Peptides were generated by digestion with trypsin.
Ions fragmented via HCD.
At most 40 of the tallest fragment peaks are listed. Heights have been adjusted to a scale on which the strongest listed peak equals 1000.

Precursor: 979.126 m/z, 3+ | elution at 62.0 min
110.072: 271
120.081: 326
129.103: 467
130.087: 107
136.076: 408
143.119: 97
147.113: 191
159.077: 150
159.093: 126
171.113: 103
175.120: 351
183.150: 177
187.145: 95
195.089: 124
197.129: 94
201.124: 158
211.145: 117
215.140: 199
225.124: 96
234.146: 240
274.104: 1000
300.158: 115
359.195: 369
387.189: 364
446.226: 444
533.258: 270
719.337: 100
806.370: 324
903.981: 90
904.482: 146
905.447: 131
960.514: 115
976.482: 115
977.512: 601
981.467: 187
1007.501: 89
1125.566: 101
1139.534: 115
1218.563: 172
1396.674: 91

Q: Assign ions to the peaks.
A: y1 +K = 147.113, y2 +S = 234.146, y4 +PD = 446.226, y5 +S = 533.258, y6 +W = 719.337, y7 +S = 806.370, y8 +V = 905.447, y9 +A = 976.482, y10 +Y = 1139.534, y13 +GSI = 1396.674, y23(2+) = 1218.563, b2 +TG = 159.077, b3 +D = 274.104, b4 +I = 387.189, y1-H2O = 129.103, y1-NH3 = 130.087, a4 = 359.195, IG-CO internal = 143.119, IG internal = 171.113, GH internal = 195.089, LS internal = 201.124, IGE internal = 300.158, Imm-H = 110.072, Imm-Y = 136.076, Imm-W = 159.093

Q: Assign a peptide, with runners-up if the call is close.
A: TGDIIGELSSEDGHQGSIYAVSWSPDSK (confident)

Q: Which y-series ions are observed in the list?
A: y1, y2, y4, y5, y6, y7, y8, y9, y10, y13 and y23.